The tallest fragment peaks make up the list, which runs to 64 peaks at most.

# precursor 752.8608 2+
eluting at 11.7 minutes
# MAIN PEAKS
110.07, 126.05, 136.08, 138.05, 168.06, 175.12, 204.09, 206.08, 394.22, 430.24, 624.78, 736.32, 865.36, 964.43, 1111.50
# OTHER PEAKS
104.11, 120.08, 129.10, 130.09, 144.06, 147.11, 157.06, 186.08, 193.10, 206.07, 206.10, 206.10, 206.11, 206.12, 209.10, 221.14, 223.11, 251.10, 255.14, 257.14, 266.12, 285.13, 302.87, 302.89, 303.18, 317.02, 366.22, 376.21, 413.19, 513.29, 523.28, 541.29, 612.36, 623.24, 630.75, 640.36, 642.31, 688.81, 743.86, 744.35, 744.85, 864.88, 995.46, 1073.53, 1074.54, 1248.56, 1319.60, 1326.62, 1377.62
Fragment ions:
y1	175.12
y2	303.18
y4	623.24
y5	736.32
y6	865.36
y7	964.43
y8	1111.50
y9	1248.56
y9²⁺	624.78
y10	1319.60
y11²⁺	688.81
b4	394.22
b5	541.29
b6	640.36
b4-H2O	376.21
b5-H2O	523.28
a4	366.22
a5	513.29
a6	612.36
precursor-H2O²⁺	743.86
precursor-NH3²⁺	744.35
internal-AH	209.10
internal-HF-CO	257.14
internal-GAH	266.12
internal-HF	285.13
internal-GAHF	413.19
H immonium	110.07
F immonium	120.08
precursor-NH3²⁺ iso1	744.85
Proposed peptides:
#1 KGAHFVQ(+0.98)LC(+57.02)C(+57.02)QR (confidence 0.99)
Theoretical neutral mass: 1503.7075 Da; Precursor mass error: -0.3 ppm; Bond coverage: 10 of 11; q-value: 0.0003; Organism: Mus musculus; Measured neutral mass: 1503.707 Da

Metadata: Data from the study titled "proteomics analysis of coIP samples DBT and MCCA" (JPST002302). The sample was sourced from Mus musculus. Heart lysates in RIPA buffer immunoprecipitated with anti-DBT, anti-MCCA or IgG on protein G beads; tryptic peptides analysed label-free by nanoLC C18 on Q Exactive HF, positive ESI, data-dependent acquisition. Experimental condition: genotype: wild type; treatment: anti-MCCA antibody pull-down. Cleavage enzyme: trypsin. MS2 fragmentation method: HCD.